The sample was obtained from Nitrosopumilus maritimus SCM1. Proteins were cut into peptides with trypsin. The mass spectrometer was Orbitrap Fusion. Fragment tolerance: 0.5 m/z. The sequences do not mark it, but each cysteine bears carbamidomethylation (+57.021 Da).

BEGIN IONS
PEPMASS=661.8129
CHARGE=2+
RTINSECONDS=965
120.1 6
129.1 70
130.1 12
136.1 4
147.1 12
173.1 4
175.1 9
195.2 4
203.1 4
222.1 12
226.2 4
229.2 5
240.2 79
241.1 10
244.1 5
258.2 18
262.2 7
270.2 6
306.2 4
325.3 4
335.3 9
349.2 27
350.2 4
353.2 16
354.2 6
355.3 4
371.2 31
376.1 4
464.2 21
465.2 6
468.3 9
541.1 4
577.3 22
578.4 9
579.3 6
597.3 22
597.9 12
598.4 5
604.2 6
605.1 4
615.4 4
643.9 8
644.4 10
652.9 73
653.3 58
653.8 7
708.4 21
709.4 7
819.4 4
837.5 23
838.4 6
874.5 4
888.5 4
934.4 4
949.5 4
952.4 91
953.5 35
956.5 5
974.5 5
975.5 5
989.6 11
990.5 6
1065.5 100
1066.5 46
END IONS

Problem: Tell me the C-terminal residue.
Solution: K, that is, lysine.

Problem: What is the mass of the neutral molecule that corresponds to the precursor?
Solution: Take the m/z, subtract 1.00728, multiply what remains by 2, and you get 1321.611 Da.

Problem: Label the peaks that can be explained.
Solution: y1 = 147.1; y2 = 262.2; y3 = 349.2; y4 = 464.2; y5 = 577.3; y6 = 708.4; y7 = 837.5; y8 = 952.4; y9 = 1065.5; b2 = 258.2; b3 = 371.2; b5 = 615.4; b8 = 974.5; y1-18 = 129.1; y2-18 = 244.1; y7-18 = 819.4; y8-18 = 934.4; b2-18 = 240.2; b3-18 = 353.2; b4-18 = 468.3; b8-18 = 956.5; b5-18 or y10^2 = 597.3; prec-18^2 = 652.9; y3 isotope = 350.2; y4 isotope = 465.2; y5 isotope = 578.4; y6 isotope = 709.4; y7 isotope = 838.4; y8 isotope = 953.5; y9 isotope = 1066.5

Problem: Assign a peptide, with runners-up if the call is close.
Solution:
1. EKIDEMLDSDK [almost certain, 99%]